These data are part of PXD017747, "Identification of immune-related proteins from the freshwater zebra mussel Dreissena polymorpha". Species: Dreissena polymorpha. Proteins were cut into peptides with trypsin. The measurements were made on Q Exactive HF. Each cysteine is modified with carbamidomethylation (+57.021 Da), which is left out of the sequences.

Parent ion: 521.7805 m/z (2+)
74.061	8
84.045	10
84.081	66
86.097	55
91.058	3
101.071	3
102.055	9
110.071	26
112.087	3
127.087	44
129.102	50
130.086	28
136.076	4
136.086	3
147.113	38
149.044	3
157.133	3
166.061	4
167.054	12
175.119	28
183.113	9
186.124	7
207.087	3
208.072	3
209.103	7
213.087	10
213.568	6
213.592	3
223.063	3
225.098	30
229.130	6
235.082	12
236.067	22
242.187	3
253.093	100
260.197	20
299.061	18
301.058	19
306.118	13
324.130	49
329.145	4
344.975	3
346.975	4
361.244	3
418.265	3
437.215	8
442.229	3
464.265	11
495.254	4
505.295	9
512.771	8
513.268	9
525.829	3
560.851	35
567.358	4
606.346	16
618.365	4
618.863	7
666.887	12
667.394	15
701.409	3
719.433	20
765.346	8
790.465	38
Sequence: DHALTSGTIK
Certainty: confident, 99%
Also possible: n/a
Mods: none; Precursor error: +0.9 ppm; Matched intensity: 65%; Species: Dreissena polymorpha; Neutral mass: 1041.546 Da; Stretches of unproven order: none
Fragment ions: immonium T = 74.061; immonium K-NH3 = 84.081; immonium L/I = 86.097; immonium H = 110.071; y1-H2O = 129.102; y1-NH3 = 130.086; y1 = 147.113; HA internal = 209.103; a2 = 225.098; b2-H2O = 235.082; y2-H2O = 242.187; b2 = 253.093; y2 = 260.197; b3-H2O = 306.118; b3 = 324.130; y3 = 361.244; y4 = 418.265; b4 = 437.215; y9^2+ = 464.265; y5 = 505.295; precursor-H2O^2+ = 512.771; precursor-NH3^2+ = 513.268; y6 = 606.346; y7 = 719.433; b8-H2O = 765.346; y8 = 790.465